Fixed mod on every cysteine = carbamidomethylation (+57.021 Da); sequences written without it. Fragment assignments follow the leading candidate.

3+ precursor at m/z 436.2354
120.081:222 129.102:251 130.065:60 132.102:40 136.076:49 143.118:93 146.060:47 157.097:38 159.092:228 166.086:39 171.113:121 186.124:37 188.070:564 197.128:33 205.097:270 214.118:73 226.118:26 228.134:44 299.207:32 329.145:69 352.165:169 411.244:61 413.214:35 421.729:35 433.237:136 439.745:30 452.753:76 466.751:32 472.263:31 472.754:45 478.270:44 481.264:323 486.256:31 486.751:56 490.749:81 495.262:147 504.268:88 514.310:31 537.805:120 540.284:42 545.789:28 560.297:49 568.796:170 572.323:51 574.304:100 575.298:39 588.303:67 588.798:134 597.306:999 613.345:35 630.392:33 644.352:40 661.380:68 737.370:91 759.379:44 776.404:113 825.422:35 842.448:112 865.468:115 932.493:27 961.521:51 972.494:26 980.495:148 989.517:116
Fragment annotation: 205.10 -> y1+ +W, 352.17 -> y2+ +F, 737.37 -> y5+ +RTQ, 865.47 -> y6+ +K, 433.24 -> y6++, 980.50 -> y7+ +D, 490.75 -> y7++, 540.28 -> y8++ +V, 568.80 -> y9++ +G, 597.31 -> y10++ +G, 171.11 -> b2+ +LG, 228.13 -> b3+ +G, 478.27 -> b9++, 588.30 -> y10-H2O++, 588.80 -> y10-NH3++, 143.12 -> a2+, 129.10 -> int GV-CO, 157.10 -> int GV, 214.12 -> int GGV, 329.15 -> int GGVD, 514.31 -> int KRTQ, 120.08 -> immonium F, 159.09 -> immonium W
Sequence: LGGVDKRTQFW, probability 0.99
Molecular formula: C60H91N17O16
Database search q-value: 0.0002
Source protein: ADP/ATP translocase 2 (SLC25A5, P05141)
Location: 100-110

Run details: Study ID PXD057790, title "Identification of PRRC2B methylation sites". Sample from Homo sapiens. Recorded for this sample: strain: HEK 293T; extract: chymotrypsin digest. Protease used: chymotrypsin. How were the spectra acquired? On Q Exactive, using HCD.